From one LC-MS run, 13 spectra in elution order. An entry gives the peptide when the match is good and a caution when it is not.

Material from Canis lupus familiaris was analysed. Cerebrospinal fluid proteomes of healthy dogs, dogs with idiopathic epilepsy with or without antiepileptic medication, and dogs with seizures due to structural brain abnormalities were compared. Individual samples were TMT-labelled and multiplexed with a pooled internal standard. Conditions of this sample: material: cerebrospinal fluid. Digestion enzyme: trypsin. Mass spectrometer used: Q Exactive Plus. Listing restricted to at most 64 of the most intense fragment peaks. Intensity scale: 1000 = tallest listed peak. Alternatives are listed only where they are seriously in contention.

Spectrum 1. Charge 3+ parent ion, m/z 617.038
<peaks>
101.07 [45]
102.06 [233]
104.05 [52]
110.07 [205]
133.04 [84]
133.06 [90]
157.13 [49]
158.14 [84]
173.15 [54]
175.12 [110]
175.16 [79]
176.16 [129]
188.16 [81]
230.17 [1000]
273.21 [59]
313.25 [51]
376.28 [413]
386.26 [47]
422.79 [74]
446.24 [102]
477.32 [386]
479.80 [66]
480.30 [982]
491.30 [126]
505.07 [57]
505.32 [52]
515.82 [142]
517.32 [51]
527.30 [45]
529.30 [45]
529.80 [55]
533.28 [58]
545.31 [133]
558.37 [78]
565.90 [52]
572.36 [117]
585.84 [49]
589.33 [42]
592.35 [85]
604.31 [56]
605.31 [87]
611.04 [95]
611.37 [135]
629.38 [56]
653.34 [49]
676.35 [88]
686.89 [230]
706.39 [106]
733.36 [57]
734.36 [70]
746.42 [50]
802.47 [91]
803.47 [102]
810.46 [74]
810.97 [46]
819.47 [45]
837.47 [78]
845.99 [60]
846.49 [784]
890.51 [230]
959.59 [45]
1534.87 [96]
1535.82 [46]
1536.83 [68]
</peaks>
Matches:
  (+229.16)-KK(+229.16)EDALNDTK(+229.16) (fairly confident)
  K(+229.16)K(+229.16)EDALNDTK(+229.16) (doubtful)
Share of listed intensity explained: 52%
Observed mass: 1848.092 Da
Fragment ions under the best match:
376.28,y1
477.32,y2
592.35,y3
706.39,y4
819.47,y5
890.51,y6
746.42,y9++
422.79,b3++
959.59,b4
480.30,b4++
515.82,b5++
572.36,b6++
629.38,b7++
686.89,b8++
611.04,precursor-H2O+++
611.37,precursor-NH3+++
102.06,Imm-E
230.17,tag ion

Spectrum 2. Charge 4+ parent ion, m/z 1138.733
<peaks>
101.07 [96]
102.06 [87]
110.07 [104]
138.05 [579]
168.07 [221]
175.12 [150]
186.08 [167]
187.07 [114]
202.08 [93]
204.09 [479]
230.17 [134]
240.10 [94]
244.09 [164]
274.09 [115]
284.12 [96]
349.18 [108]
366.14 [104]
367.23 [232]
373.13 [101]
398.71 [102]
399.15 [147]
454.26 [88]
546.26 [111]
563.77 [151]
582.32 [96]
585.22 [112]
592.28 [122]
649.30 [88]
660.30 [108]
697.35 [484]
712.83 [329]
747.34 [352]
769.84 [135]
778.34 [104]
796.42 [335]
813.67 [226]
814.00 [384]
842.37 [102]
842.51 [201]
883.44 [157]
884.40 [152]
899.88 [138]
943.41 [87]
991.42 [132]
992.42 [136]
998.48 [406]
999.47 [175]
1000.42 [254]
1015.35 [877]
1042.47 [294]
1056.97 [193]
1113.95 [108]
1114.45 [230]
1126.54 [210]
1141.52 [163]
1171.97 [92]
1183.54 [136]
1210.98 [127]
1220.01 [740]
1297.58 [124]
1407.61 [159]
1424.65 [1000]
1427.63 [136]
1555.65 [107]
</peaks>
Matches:
  (+229.16)-HSQDVSDQGNEEQDSNIPN(+0.98)GEGEGEEDPGEVGTHSNNQER isolated at M+1 (fairly confident)
Share of listed intensity explained: 75%
Observed mass: 4550.903 Da (M+1 peak)
Fragment ions:
175.12,y1
546.26,y4
660.30,y5
747.34,y6
884.40,y7
1042.47,y9
1141.52,y10
1424.65,y13
712.83,y13++
992.42,y18++
1113.95,y21++
1220.01,y23++
813.67,y23+++
367.23,b1
454.26,b2
582.32,b3
697.35,b4
349.18,b4++
796.42,b5
398.71,b5++
883.44,b6
998.48,b7
1126.54,b8
563.77,b8++
1183.54,b9
592.28,b9++
1297.58,b10
649.30,b10++
1555.65,b12
778.34,b12++
842.37,b13++
899.88,b14++
943.41,b15++
1000.42,b16++
1056.97,b17++
1407.61,y13-NH3
1210.98,y23-H2O++
769.84,b12-NH3++
991.42,b16-H2O++
187.07,int. GE
202.08,int. SN
244.09,int. QD
284.12,int. PGE
373.13,int. NEE
399.15,int. PN(+0.98)GE
101.07,Imm-Q
102.06,Imm-E
110.07,Imm-H
230.17,tag ion
814.00,y23+++ isotope
1114.45,y21++ isotope

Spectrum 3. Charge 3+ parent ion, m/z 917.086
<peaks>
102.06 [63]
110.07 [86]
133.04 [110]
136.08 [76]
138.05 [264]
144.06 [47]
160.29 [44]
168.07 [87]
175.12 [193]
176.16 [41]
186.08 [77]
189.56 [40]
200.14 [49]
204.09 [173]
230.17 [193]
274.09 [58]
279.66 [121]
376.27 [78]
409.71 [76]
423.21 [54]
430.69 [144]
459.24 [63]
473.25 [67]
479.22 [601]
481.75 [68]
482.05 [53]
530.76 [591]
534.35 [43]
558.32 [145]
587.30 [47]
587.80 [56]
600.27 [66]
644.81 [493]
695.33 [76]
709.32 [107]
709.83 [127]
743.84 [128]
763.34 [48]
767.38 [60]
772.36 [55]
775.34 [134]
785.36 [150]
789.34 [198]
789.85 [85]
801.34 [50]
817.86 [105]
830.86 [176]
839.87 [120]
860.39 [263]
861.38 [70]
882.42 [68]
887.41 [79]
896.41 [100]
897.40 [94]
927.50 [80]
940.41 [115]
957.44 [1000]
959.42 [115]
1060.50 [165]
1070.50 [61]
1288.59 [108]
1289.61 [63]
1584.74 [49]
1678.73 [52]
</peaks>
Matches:
  (+229.16)-RGDQC(+57.02)VDIDEC(+57.02)TIPPYC(+57.02)HQR isolated at M+1 (confident)
Share of listed intensity explained: 67%
Observed mass: 2748.236 Da (M+1 peak)
Fragment ions:
175.12,y1
600.27,y4
763.34,y5
860.39,y6
430.69,y6++
957.44,y7
479.22,y7++
1070.50,y8
558.32,b3
279.66,b3++
473.25,b6++
1060.50,b7
530.76,b7++
587.30,b8++
1288.59,b9
644.81,b9++
709.32,b10++
789.34,b11++
1678.73,b12
839.87,b12++
896.41,b13++
423.21,y3-NH3
940.41,y7-NH3
830.86,b12-H2O++
887.41,b13-H2O++
102.06,Imm-E
110.07,Imm-H
133.04,Imm-C(cam)
136.08,Imm-Y
230.17,tag ion
587.80,b8++ isotope

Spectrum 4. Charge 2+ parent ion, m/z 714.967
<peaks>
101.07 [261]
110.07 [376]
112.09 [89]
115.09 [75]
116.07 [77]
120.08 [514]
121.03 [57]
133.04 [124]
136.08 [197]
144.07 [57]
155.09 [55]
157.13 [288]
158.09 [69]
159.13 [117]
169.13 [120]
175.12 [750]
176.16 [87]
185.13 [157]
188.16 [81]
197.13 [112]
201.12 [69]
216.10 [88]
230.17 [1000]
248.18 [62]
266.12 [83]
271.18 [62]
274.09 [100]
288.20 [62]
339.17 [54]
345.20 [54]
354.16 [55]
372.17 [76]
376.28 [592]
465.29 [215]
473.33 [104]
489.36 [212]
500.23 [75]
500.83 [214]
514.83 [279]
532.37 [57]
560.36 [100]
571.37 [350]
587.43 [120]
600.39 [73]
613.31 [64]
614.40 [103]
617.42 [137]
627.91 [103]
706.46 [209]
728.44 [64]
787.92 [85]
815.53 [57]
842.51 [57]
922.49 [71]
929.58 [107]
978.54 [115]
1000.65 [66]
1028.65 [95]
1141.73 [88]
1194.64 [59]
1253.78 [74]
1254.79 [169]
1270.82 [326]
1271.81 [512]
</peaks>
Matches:
  (+229.16)-K(+229.16)VENVLIR (confident)
Share of listed intensity explained: 37%
Observed mass: 1427.919 Da
Fragment ions:
175.12,y1
288.20,y2
614.40,y5
842.51,y7
587.43,b1
815.53,b3
929.58,b4
465.29,b4++
1028.65,b5
514.83,b5++
1141.73,b6
571.37,b6++
627.91,b7++
158.09,y1-NH3
271.18,y2-NH3
1000.65,a5
706.46,precursor-NH3++
112.09,Imm-R-NH3
230.17,tag ion

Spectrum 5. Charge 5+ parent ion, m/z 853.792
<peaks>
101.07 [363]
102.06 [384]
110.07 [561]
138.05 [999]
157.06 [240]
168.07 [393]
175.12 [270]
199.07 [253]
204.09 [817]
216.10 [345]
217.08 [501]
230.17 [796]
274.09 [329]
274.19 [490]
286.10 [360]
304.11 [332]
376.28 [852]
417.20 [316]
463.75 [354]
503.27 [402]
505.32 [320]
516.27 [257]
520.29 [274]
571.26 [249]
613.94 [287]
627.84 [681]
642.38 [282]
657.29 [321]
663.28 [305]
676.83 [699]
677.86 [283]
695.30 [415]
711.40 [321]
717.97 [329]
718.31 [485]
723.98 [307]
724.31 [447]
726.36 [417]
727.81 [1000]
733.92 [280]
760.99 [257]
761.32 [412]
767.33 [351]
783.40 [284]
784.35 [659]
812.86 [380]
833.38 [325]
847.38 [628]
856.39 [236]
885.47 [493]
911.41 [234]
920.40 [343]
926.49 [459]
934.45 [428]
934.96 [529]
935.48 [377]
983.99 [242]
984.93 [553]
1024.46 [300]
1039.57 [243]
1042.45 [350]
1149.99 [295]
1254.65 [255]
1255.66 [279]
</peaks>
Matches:
  (+229.16)-ASDESNMHSHEIGSQENSEVSSELVSQLSQS(+79.97)HEK(+229.16) (fairly confident)
Share of listed intensity explained: 69%
Observed mass: 4263.924 Da
Fragment ions:
376.28,y1
505.32,y2
642.38,y3
1024.46,y6
676.83,y9++
726.36,y10++
934.45,y14++
983.99,y15++
503.27,b3
833.38,b6
663.28,b10++
727.81,b11++
784.35,b12++
812.86,b13++
856.39,b14++
571.26,b14+++
920.40,b15++
613.94,b15+++
984.93,b16++
723.98,b18+++
1149.99,b19++
711.40,y4-H3PO4
926.49,y6-H3PO4
463.75,y6-H3PO4++
1039.57,y7-H3PO4
520.29,y7-H3PO4++
1254.65,y9-H3PO4
627.84,y9-H3PO4++
733.92,y11-H3PO4++
885.47,y14-H3PO4++
847.38,b14-H2O++
911.41,b15-H2O++
199.07,int. ES-H2O
216.10,int. SQ
217.08,int. ES
286.10,int. SSE-H2O
304.11,int. SSE
417.20,int. SSEL
101.07,Imm-Q
102.06,Imm-E
110.07,Imm-H
230.17,tag ion
724.31,b18+++ isotope
1255.66,y9-H3PO4 isotope

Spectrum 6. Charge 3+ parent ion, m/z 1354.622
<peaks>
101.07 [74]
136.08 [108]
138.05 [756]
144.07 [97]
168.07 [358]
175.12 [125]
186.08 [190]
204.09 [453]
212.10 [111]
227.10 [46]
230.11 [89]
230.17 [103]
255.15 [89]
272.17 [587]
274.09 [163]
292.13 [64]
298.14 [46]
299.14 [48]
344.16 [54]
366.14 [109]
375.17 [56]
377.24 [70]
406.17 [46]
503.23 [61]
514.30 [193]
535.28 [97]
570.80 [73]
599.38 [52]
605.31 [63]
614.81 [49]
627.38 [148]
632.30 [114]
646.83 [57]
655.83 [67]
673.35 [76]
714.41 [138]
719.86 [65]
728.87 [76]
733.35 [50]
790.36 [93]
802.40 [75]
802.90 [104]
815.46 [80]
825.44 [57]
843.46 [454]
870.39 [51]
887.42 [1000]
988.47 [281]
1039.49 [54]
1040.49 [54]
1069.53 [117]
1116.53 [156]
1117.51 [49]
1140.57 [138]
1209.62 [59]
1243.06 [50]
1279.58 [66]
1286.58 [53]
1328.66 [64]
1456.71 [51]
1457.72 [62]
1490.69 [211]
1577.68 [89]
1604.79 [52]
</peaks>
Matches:
  (+229.16)-FHLSEPEASTQFMTQNYQDSPNYQTPGTGSSEPR isolated at M+1 (fairly confident)
  (+229.16)-FHLSEPEASTQFMTQNYQ(+0.98)DSPNYQTPGTGSSEPR (doubtful)
Share of listed intensity explained: 70%
Observed mass: 4060.844 Da (M+1 peak)
Fragment ions under the best match:
175.12,y1
272.17,y2
632.30,y6
733.35,y7
790.36,y8
887.42,y9
988.47,y10
1116.53,y11
1279.58,y12
1490.69,y14
377.24,b1
514.30,b2
627.38,b3
714.41,b4
843.46,b5
1069.53,b7
535.28,b7++
1140.57,b8
570.80,b8++
1328.66,b10
1456.71,b11
728.87,b11++
802.40,b12++
1039.49,b16++
255.15,y2-NH3
870.39,y9-NH3
825.44,b5-H2O
1209.62,b9-H2O
605.31,b9-H2O++
655.83,b10-H2O++
719.86,b11-H2O++
599.38,a3
815.46,a5
212.10,int. PN
227.10,int. EP
230.11,int. TQ
292.13,int. YQ
298.14,int. PEA
299.14,int. SPN
344.16,int. TQN
375.17,int. PNY
406.17,int. QNY
503.23,int. PNYQ
101.07,Imm-Q
136.08,Imm-Y
230.17,tag ion
802.90,b12++ isotope
1457.72,b11 isotope

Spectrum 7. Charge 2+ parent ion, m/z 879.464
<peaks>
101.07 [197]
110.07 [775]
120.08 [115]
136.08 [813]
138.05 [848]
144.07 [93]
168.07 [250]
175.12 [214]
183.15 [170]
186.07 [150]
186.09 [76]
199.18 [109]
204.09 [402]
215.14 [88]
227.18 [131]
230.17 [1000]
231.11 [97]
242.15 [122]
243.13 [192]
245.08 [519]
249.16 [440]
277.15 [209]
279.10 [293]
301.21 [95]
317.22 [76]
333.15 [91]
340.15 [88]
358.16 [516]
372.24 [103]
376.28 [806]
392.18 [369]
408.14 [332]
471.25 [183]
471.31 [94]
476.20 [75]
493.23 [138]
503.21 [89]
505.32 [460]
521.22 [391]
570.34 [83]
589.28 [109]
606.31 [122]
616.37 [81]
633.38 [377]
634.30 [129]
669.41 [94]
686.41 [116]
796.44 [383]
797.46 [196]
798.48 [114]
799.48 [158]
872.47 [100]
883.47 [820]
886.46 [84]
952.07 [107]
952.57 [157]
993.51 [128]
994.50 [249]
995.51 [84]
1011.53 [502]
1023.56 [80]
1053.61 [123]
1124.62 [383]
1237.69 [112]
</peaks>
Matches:
  LYDELLQSYQEK(+229.16) (confident)
Share of listed intensity explained: 65%
Observed mass: 1756.913 Da
Fragment ions:
376.28,y1
505.32,y2
633.38,y3
796.44,y4
883.47,y5
1011.53,y6
1124.62,y7
1237.69,y8
277.15,b2
392.18,b3
521.22,b4
993.51,y6-H2O
994.50,y6-NH3
503.21,b4-H2O
249.16,a2
493.23,a4
199.18,int. LL-CO
215.14,int. EL-CO
227.18,int. LL
242.15,int. LQ
243.13,int. EL
245.08,int. DE
279.10,int. YD
340.15,int. DEL-H2O
358.16,int. DEL
408.14,int. YDE
471.25,int. DELL
101.07,Imm-Q
136.08,Imm-Y
230.17,tag ion

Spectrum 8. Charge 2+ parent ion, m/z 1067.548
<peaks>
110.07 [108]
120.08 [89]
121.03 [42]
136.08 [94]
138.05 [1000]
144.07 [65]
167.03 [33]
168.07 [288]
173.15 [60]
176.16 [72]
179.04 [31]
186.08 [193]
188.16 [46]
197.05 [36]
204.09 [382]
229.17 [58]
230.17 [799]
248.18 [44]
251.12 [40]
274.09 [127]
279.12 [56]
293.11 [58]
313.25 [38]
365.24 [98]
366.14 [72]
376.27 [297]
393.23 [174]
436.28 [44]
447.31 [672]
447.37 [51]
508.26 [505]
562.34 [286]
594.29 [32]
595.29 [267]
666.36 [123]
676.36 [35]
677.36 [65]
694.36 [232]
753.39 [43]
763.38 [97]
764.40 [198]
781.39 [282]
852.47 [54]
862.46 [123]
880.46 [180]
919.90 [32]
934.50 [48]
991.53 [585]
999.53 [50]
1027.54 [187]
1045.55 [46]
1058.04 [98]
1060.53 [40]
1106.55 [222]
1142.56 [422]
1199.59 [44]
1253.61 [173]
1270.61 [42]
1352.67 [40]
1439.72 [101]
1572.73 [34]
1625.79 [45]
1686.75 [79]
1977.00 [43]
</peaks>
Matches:
  (+229.16)-YDSVSVFN(+0.98)GAVSDDAK(+229.16) isolated at M+1 (fairly confident)
Share of listed intensity explained: 67%
Observed mass: 2133.081 Da (M+1 peak)
Fragment ions:
376.27,y1
447.31,y2
562.34,y3
677.36,y4
764.40,y5
934.50,y7
991.53,y8
1106.55,y9
1253.61,y10
1352.67,y11
1439.72,y12
393.23,b1
508.26,b2
595.29,b3
694.36,b4
781.39,b5
880.46,b6
1027.54,b7
1142.56,b8
1199.59,b9
1270.61,b10
1686.75,b14
676.36,b4-H2O
763.38,b5-H2O
862.46,b6-H2O
365.24,a1
666.36,a4
852.47,a6
999.53,a7
1058.04,precursor-H2O++
120.08,Imm-F
136.08,Imm-Y
230.17,tag ion

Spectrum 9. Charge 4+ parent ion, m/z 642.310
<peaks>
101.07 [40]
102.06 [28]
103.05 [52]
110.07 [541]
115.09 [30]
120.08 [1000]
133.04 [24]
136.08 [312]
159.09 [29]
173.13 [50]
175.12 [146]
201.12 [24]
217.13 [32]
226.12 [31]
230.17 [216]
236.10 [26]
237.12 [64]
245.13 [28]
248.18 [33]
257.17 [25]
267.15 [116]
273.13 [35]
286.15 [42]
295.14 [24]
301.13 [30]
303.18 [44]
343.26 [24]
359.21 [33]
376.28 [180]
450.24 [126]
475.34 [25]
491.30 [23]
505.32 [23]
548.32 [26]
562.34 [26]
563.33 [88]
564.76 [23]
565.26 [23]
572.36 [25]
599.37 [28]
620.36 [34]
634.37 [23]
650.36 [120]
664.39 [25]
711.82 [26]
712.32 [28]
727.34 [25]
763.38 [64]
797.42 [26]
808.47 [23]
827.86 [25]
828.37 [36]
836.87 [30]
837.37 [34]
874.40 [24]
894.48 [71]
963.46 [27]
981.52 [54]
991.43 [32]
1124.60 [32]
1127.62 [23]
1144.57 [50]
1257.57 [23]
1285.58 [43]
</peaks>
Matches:
  FFTREPQDTYHYSPFSLFQR (confident)
Share of listed intensity explained: 71%
Observed mass: 2565.211 Da
Fragment ions:
175.12,y1
303.18,y2
450.24,y3
563.33,y4
650.36,y5
797.42,y6
894.48,y7
981.52,y8
1144.57,y9
295.14,b2
1285.58,b10
711.82,b11++
836.87,b13++
286.15,y2-NH3
827.86,b13-H2O++
267.15,a2
173.13,int. SL-CO
201.12,int. SL
217.13,int. PF-CO
226.12,int. PQ
245.13,int. PF
273.13,int. YH-CO
301.13,int. YH
101.07,Imm-Q
102.06,Imm-E
110.07,Imm-H
120.08,Imm-F
136.08,Imm-Y
712.32,b11++ isotope
837.37,b13++ isotope

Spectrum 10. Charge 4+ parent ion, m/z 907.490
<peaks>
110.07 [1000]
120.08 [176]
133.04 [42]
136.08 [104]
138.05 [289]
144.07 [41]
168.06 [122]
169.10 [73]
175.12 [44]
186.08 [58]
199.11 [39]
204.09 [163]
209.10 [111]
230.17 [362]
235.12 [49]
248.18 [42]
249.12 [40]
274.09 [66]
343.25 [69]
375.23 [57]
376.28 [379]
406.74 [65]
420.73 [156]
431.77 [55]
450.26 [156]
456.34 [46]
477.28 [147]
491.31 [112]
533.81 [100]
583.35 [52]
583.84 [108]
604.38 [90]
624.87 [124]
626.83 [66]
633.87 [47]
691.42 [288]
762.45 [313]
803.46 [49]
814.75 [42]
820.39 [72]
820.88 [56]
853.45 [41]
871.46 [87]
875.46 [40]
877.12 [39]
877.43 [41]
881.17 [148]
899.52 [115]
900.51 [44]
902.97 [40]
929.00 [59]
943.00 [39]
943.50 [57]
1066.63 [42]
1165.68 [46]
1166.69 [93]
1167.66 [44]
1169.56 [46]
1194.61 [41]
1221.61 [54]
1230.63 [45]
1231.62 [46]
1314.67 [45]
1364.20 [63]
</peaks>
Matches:
  (+229.16)-LLSHC(+57.02)LLVTLAC(+57.02)HHPTEFTPAVHASLDK(+229.16) isolated at M+1 (confident)
Share of listed intensity explained: 71%
Observed mass: 3625.931 Da (M+1 peak)
Fragment ions:
376.28,y1
491.31,y2
604.38,y3
691.42,y4
762.45,y5
899.52,y6
450.26,y6++
1166.69,y9
583.84,y9++
871.46,y14++
343.25,b1
456.34,b2
420.73,b5++
477.28,b6++
1066.63,b7
533.81,b7++
1165.68,b8
583.35,b8++
633.87,b9++
943.00,b14++
1230.63,b19++
1314.67,b21++
1364.20,b22++
624.87,b9-H2O++
1221.61,b19-H2O++
902.97,precursor-NH3++++
169.10,int. PA
199.11,int. PT
209.10,int. HA
235.12,int. HP
249.12,int. FT
110.07,Imm-H
120.08,Imm-F
133.04,Imm-C(cam)
230.17,tag ion
943.50,b14++ isotope

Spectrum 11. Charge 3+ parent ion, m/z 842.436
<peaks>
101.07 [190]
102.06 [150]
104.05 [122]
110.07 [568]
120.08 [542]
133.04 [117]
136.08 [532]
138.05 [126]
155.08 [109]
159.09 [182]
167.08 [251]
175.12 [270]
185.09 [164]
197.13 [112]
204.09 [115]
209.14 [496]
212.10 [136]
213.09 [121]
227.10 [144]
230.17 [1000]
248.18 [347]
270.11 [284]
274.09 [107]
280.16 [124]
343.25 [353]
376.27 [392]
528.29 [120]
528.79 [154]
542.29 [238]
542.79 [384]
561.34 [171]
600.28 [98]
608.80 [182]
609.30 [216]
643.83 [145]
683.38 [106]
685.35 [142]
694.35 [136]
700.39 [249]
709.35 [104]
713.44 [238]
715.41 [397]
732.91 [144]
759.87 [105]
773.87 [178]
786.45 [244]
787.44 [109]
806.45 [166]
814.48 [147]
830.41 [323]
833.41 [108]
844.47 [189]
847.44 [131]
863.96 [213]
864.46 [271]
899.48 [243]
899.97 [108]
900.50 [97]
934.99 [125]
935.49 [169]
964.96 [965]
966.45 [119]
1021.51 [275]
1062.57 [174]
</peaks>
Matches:
  (+229.16)-LPQGC(+57.02)GEQTM(+15.99)IYLAPTLAASR isolated at M+3 (doubtful)
  (+229.16)-LP(+15.99)QGC(+57.02)GEQTMIYLAPTLAASR isolated at M+3 (doubtful)
  (+229.16)-LPQGC(+57.02)GEQ(+0.98)TM(+15.99)IYLAPTLAASR isolated at M+2 (doubtful)
  (+229.16)-LPQ(+0.98)GC(+57.02)GEQTM(+15.99)IYLAPTLAASR isolated at M+2 (doubtful)
Observed mass: 2524.286 Da (M+3 peak)
Fragment ions under the best match:
175.12,y1
715.41,y7
786.45,y8
343.25,b1
101.07,Imm-Q
102.06,Imm-E
104.05,Imm-M
133.04,Imm-C(cam)
136.08,Imm-Y
230.17,tag ion

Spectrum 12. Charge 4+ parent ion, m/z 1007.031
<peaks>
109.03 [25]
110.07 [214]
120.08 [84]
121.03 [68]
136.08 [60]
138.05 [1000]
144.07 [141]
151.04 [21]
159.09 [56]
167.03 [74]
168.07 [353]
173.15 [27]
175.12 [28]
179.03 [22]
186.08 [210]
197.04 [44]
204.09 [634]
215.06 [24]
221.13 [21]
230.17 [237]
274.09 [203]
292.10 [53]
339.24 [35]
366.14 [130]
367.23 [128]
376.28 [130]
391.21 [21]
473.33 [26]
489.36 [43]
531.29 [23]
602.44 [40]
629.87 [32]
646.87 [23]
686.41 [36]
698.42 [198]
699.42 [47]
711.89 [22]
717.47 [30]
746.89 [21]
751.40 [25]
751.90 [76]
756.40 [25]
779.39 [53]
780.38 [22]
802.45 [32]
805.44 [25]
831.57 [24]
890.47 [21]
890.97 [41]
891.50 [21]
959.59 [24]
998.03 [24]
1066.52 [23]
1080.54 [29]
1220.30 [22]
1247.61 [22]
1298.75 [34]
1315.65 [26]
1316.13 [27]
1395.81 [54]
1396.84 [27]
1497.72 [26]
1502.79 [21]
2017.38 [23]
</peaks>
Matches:
  (+229.16)-HPAEN(+0.98)GK(+229.16)PNFLN(+0.98)C(+57.02)YVSGFHPPEIEIDLLK(+229.16) (tentative)
  (+229.16)-HPAEN(+0.98)GK(+229.16)PN(+0.98)FLNC(+57.02)YVSGFHPPEIEIDLLK(+229.16) (doubtful)
Observed mass: 4024.095 Da
Fragment ions under the best match:
376.28,y1
489.36,y2
602.44,y3
717.47,y4
959.59,y6
698.42,y10++
1220.30,y28+++
367.23,b1
779.39,b5
890.47,b12++
1315.65,b19++
339.24,a1
110.07,Imm-H
120.08,Imm-F
136.08,Imm-Y
230.17,tag ion
890.97,b12++ isotope

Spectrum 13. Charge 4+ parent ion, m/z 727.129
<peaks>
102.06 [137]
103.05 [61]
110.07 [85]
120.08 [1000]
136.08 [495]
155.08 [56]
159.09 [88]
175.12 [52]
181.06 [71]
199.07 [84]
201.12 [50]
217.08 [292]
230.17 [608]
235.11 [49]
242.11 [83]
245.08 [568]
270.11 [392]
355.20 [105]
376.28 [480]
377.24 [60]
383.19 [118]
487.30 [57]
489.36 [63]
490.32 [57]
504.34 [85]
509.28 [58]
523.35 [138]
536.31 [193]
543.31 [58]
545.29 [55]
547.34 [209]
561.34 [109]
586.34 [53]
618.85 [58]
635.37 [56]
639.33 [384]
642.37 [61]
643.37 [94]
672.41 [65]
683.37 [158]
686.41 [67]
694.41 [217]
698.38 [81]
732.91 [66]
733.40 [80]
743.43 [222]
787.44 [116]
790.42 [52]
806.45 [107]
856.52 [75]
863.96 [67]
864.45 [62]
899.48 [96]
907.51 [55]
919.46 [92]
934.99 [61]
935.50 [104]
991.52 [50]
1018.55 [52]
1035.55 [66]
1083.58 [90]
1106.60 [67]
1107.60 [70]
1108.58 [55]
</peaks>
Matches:
  (+229.16)-VTISC(+57.02)SGGMSLEGPSAFLC(+57.02)GSSLK(+229.16) isolated at M+2 (tentative)
Observed mass: 2904.487 Da (M+2 peak)
Fragment ions:
376.28,y1
489.36,y2
698.38,y11++
790.42,b5
102.06,Imm-E
120.08,Imm-F
230.17,tag ion